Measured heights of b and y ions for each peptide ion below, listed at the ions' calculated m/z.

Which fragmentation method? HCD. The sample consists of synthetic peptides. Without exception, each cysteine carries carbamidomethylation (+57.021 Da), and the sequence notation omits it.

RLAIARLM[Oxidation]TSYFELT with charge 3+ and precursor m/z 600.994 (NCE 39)
120.066 100 y1
233.150 38 y2
270.192 2 b2
341.230 23 b3
397.772 5 b7++
454.314 8 b4
471.289 6 b8++
521.813 6 b9++
525.351 7 b5
565.329 38 b10++
646.861 74 b11++
681.452 2 b6
720.395 37 b12++
784.916 58 b13++

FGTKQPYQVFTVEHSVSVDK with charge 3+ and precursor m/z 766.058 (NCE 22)
147.113 38 y1
262.140 23 y2
434.240 20 b4
448.240 22 y4
475.740 26 b8++
525.274 19 b9++
550.783 21 y10++
562.298 58 b5
624.317 35 y11++
634.341 23 y6
649.332 28 b11++
659.351 17 b6
673.851 20 y12++
771.400 24 y7
831.917 43 b14++
867.938 100 y15++
900.442 40 y8
924.968 21 b16++
931.968 65 y16++
999.511 40 y9
1049.542 21 b9
1075.531 85 b19++
1100.558 46 y10

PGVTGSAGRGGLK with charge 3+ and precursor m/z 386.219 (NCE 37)
147.113 45 y1
155.081 100 b2
254.150 13 b3
373.219 12 y8++
374.240 9 y4
401.730 10 y9++
452.254 19 y10++
587.362 20 y6
658.399 27 y7
745.432 27 y8
802.453 59 y9
903.501 49 y10

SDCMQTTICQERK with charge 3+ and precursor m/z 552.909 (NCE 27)
147.113 22 y1
203.066 33 b2
303.214 6 y2
363.097 24 b3
518.266 35 y8++
560.315 7 y4
582.296 50 y9++
647.816 76 y10++
720.346 21 y5
727.831 100 y11++
785.345 9 y12++
833.430 8 y6
1035.525 7 y8

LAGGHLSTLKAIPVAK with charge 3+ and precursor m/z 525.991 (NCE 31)
147.113 21 y1
185.128 27 b2
218.150 30 y2
242.150 2 b3
317.218 4 y3
363.747 6 y7++
414.271 77 y4
420.289 1 y8++
436.230 17 b5
470.813 1 y9++
489.790 3 b10++
514.329 10 y10++
525.309 14 b11++
527.355 13 y5
549.314 8 b6
570.871 11 y11++
581.851 2 b12++
598.392 36 y6
636.346 4 b7
639.401 18 y12++
667.911 9 y13++
679.911 2 b14++
696.422 100 y14++
726.487 21 y7
731.941 83 y15++
737.394 14 b8
839.571 5 y8
850.478 9 b9
940.619 8 y9
978.573 16 b10
1027.651 24 y10
1049.610 14 b11
1140.735 8 y11
1162.694 2 b12

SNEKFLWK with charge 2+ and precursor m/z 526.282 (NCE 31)
147.113 100 y1
202.082 82 b2
331.125 28 b3
333.192 100 y2
361.223 3 y5++
425.745 10 y6++
446.276 39 y3
459.220 16 b4
482.766 45 y7++
593.345 77 y4
606.288 41 b5
719.372 64 b6
721.440 61 y5
850.482 87 y6
905.452 26 b7
964.525 6 y7